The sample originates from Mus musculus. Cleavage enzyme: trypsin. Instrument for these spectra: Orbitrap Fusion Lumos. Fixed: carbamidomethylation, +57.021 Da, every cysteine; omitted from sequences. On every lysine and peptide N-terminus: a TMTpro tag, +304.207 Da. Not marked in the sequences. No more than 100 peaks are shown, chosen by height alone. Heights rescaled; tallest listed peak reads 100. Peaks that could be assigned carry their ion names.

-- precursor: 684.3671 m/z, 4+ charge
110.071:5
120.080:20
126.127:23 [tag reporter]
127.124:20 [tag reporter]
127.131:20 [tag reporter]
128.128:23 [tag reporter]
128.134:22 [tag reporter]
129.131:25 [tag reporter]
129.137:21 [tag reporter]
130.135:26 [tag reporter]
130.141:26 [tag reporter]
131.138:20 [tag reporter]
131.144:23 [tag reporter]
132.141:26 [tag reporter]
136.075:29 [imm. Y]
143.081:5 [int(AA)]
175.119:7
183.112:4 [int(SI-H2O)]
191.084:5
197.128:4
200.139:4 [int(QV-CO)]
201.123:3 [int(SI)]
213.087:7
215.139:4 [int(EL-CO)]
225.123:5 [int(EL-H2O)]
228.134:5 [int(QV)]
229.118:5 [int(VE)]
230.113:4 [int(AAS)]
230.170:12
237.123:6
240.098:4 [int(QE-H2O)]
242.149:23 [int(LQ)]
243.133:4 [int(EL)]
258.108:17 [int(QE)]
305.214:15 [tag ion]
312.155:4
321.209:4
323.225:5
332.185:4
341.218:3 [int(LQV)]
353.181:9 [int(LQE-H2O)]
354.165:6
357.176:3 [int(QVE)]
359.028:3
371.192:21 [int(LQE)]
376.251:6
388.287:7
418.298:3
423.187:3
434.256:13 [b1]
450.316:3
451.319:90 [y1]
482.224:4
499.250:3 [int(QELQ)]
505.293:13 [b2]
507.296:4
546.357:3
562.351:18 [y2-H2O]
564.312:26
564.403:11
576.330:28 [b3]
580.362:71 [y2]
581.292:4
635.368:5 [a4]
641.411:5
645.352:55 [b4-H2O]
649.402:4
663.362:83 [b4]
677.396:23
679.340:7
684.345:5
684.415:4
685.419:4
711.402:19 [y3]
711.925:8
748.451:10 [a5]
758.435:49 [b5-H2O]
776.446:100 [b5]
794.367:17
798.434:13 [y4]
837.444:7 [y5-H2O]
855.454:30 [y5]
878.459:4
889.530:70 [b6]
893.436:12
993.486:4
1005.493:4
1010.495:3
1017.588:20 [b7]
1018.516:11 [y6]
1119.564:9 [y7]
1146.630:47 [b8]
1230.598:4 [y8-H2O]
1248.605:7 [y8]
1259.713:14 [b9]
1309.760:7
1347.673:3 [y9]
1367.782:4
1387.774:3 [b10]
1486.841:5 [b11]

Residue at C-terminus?
It is lysine (K).

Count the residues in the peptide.
It contains 19 residues.

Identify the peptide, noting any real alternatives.
EAASILQELQVETYGSMEK
Reliability: 0.99
Runners-up: nothing close

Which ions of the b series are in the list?
b1, b2, b3, b4, b5, b6, b7, b8, b9, b10 and b11.

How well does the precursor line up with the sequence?
The theoretical value, m/z 684.3671, yields a relative error of 0.0 ppm.

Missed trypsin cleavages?
Zero missed sites.